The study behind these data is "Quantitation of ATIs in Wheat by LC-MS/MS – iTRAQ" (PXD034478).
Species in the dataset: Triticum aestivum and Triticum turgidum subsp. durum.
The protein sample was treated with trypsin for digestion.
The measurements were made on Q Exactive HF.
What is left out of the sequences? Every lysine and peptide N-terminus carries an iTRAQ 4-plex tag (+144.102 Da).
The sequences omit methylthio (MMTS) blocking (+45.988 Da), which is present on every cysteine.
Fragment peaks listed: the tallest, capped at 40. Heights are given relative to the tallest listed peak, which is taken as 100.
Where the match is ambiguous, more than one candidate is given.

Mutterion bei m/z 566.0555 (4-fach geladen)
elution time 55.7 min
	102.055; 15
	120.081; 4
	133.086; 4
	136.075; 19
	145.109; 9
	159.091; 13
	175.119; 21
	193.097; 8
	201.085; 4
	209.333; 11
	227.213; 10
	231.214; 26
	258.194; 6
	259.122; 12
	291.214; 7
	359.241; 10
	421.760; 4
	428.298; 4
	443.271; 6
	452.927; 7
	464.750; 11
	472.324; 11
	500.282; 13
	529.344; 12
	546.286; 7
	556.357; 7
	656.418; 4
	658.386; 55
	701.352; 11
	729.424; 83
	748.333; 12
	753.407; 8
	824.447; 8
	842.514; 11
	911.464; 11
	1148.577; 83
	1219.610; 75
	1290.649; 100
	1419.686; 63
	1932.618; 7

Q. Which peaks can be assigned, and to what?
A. 102.06: immonium E | 136.08: immonium Y | 145.11: cleaved tag | 175.12: y1 | 201.09: int EA | 258.19: b1 | 359.24: b2 | 464.75: y9^2+ | 472.32: b3 | 500.28: y4 | 529.34: b4 | 546.29: y10^2+ | 658.39: b5 | 701.35: y14-18^2+ | 729.42: b6 | 842.51: b7 | 911.46: y9-17 | 1148.58: y11 | 1219.61: y12 | 1290.65: y13 | 1419.69: y14

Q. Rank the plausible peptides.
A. ITIGEALEAAGYSAGGRPVER [high, 99%]